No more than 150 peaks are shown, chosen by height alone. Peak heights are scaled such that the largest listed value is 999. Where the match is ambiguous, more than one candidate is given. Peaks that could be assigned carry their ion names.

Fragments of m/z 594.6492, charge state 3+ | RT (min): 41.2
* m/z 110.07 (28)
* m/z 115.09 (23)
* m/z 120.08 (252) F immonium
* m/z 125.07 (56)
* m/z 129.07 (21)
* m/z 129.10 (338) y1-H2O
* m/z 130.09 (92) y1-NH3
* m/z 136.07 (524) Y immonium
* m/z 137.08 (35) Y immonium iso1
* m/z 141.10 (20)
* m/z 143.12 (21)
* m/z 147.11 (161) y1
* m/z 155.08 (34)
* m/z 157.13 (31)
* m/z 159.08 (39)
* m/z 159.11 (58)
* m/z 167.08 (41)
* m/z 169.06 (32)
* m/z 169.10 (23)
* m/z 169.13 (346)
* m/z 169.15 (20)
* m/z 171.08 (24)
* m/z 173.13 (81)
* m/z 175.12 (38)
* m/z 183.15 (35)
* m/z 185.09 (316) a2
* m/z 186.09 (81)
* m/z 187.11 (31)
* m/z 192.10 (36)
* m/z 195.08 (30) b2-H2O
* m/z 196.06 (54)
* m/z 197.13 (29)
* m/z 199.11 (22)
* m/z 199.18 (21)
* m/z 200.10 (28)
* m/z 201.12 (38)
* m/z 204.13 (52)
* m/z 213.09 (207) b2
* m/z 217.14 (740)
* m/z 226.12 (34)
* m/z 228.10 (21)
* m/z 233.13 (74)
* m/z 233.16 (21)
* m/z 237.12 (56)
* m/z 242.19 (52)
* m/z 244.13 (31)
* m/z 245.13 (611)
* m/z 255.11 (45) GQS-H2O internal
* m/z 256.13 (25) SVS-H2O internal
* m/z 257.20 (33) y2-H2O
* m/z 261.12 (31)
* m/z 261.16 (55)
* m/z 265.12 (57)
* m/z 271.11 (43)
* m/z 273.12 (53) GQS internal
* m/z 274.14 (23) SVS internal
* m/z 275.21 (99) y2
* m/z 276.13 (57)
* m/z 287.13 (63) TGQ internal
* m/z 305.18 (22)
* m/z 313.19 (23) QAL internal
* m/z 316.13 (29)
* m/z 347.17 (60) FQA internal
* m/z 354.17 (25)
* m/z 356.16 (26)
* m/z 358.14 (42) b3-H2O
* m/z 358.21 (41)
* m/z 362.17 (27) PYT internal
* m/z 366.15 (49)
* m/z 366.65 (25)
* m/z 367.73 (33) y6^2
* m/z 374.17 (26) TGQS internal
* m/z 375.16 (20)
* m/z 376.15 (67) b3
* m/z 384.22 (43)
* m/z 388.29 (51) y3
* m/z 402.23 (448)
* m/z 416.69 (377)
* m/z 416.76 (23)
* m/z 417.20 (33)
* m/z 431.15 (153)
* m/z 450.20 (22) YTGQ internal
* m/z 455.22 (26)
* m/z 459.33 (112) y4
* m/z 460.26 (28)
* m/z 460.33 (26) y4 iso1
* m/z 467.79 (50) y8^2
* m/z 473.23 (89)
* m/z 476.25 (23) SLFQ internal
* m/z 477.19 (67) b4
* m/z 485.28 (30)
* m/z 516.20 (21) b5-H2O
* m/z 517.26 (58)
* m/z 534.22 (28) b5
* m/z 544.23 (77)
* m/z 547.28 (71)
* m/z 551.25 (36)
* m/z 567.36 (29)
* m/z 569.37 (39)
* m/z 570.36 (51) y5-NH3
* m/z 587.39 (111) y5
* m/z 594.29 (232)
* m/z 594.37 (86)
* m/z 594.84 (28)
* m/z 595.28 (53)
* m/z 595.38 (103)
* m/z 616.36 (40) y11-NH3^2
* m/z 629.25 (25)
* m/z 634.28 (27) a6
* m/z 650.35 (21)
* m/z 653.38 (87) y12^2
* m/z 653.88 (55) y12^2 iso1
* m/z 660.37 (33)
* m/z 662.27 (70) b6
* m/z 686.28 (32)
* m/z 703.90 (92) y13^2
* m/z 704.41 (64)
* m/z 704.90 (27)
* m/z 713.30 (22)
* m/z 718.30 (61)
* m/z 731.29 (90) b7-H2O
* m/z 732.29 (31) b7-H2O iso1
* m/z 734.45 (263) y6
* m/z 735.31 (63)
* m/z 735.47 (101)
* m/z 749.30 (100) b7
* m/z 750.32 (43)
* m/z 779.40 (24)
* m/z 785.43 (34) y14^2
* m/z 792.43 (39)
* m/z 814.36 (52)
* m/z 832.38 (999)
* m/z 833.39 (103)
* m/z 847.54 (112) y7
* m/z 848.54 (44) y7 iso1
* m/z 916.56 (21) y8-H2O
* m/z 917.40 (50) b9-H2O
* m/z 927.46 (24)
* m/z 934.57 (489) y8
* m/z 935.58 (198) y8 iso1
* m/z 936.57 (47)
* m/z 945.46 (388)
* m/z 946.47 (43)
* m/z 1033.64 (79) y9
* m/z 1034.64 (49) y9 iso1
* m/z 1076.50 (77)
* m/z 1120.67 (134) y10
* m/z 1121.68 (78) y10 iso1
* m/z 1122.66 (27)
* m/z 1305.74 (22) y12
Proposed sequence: DPYTGQSVSLFQALKK
Assignment confidence: near certain, 99%
Chemical formula: C81H128N20O25 | Theoretical neutral mass: 1780.9359 Da | Error: -5.7 ppm | Matched intensity: 40% | Protein match: Plectin (PLEC, Q15149) | Residues: 3244-3259 | Species: Homo sapiens | Measured neutral mass: 1780.926 Da

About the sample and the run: The sample under study is from Homo sapiens. Conditions of this sample: strain: A549; material: cell lysate immunoprecipitate; extract: anti-FLAG immunoprecipitation. Proteins were subjected to digestion with trypsin. Precursors were fragmented using HCD; instrument: Orbitrap Exploris 480.